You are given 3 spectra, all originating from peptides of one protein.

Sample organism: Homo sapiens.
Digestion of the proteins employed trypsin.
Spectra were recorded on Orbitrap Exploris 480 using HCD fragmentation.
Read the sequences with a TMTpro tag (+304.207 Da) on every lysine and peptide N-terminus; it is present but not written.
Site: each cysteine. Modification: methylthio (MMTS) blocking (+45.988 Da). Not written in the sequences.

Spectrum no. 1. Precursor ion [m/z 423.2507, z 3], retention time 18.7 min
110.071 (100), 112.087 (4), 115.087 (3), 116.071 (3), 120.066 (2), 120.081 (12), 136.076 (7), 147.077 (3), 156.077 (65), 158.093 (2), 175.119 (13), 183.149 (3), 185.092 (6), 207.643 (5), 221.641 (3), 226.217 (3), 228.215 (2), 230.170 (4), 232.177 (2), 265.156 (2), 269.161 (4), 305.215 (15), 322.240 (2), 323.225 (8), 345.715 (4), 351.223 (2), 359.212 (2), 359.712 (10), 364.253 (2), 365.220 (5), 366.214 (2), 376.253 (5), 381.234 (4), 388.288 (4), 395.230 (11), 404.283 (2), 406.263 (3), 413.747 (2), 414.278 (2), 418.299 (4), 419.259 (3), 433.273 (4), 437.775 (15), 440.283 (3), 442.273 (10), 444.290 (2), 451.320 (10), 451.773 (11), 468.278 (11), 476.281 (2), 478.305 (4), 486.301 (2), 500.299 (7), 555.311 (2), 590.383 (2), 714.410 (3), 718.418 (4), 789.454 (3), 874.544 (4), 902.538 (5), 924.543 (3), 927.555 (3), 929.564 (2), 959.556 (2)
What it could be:
1. RQEALPLH (0.95)
Fragment annotation: imm H 110.071, imm R-NH3 112.087, y(1) 156.077, y(2) 269.161, whole tag 305.215, b(3)^2 359.712, y(3) 366.214, b(4)^2 395.230, b(5)^2 451.773, b(6)^2 500.299, b(3) 718.418, b(4) 789.454, a(5) 874.544, b(5) 902.538

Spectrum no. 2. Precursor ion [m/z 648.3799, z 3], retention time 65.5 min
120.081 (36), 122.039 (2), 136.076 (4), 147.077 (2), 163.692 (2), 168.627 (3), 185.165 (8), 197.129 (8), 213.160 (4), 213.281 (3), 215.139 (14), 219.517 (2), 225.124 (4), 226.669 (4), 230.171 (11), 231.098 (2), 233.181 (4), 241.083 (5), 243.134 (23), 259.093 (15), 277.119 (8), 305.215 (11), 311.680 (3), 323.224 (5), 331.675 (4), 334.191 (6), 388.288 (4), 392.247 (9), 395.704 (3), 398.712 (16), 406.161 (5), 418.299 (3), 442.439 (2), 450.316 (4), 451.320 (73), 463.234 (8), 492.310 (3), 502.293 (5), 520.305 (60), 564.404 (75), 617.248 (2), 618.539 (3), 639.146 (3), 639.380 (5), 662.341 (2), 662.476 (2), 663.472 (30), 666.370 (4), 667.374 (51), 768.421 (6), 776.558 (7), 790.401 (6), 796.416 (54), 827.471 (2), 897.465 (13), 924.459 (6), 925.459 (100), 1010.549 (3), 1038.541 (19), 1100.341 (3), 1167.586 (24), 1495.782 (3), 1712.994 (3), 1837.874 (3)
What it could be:
1. SQFEELEIVLK (0.99)
Fragment annotation: imm F 120.081, internal-IV-CO 185.165, internal-IV 213.160, internal-EL-CO 215.139, internal-EL-H2O 225.124, internal-EE-CO 231.098, internal-EE-H2O 241.083, internal-EL 243.134, internal-EE 259.093, internal-FE 277.119, whole tag 305.215, b(1) 392.247, internal-FEE 406.161, y(1) 451.320, a(2) 492.310, b(2)-H2O 502.293, b(2) 520.305, y(2) 564.404, a(3) 639.380, y(3) 663.472, b(3) 667.374, a(4) 768.421, y(4) 776.558, b(4) 796.416, a(5) 897.465, b(5) 925.459, a(6) 1010.549, b(6) 1038.541, b(7) 1167.586

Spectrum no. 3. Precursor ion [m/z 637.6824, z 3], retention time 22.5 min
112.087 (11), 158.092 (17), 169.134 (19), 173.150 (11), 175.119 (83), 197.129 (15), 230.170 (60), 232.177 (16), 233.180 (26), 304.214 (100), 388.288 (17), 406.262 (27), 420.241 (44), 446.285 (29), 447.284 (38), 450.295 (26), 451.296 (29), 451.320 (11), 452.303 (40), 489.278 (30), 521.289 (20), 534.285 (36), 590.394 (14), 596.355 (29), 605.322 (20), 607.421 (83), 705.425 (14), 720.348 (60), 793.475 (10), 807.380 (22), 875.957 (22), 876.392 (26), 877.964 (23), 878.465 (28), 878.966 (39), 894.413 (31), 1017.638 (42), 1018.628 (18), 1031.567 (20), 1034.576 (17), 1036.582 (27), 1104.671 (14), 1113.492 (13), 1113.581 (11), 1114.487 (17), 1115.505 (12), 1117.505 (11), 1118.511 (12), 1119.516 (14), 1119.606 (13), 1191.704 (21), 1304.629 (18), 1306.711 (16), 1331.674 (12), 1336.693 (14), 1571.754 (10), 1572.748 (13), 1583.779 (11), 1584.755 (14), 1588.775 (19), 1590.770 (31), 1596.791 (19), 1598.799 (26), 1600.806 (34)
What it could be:
1. DNADSSPVVDKR (0.99)
Fragment annotation: imm R-NH3 112.087, y(1)-NH3 158.092, internal-PV-CO 169.134, y(1) 175.119, internal-PV 197.129, y(2)^2 304.214, b(1) 420.241, b(2) 534.285, y(2)-NH3 590.394, y(8)^2 596.355, b(3) 605.322, y(2) 607.421, y(3)-NH3 705.425, b(4) 720.348, b(5) 807.380, b(6) 894.413, y(6) 1017.638, y(7) 1104.671, y(8) 1191.704, b(10) 1304.629

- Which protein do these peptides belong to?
  Kinectin (KTN1, Q86UP2).

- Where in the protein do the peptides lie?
  RQEALPLH (190-197), DNADSSPVVDKR (238-249), SQFEELEIVLK (926-936).

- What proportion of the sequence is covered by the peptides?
  Of 1357 residues, they cover 31 (2%).